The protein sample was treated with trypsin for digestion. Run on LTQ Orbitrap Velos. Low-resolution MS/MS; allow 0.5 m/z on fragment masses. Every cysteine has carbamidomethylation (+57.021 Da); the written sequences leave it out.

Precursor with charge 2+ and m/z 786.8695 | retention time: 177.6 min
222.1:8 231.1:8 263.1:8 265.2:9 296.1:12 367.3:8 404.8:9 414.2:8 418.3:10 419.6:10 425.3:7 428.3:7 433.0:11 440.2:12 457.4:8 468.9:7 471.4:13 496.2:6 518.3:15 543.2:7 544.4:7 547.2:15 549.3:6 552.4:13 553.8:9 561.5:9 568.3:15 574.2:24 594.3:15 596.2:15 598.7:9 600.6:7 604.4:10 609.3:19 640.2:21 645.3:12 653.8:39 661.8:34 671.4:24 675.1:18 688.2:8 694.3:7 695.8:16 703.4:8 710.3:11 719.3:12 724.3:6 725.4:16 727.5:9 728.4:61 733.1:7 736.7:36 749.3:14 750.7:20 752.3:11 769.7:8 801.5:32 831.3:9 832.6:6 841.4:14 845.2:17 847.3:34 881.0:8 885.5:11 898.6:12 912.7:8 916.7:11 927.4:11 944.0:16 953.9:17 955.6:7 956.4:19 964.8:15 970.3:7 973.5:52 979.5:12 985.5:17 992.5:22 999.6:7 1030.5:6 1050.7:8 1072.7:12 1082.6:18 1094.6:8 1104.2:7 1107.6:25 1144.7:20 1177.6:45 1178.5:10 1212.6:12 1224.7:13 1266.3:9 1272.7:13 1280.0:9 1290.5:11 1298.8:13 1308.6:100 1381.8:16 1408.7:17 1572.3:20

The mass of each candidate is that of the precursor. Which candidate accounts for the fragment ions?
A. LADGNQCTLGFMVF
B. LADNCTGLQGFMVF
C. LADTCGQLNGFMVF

LADNCTGLQGFMVF, choice B.

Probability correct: 0.99
Fragment matches: 1308.6 b_12; 728.4 y_6; 973.5 b_9; 1177.6 b_11; 574.2 b_5; 956.4 b_9-NH3; 845.2 b_8; 841.4 y_7; 898.6 y_8; 1290.5 b_12-H2O; 710.3 y_6-H2O; 1178.5 b_11 iso1; 265.2 y_2; 414.2 b_4; 543.2 y_4; 999.6 y_9; 1030.5 b_10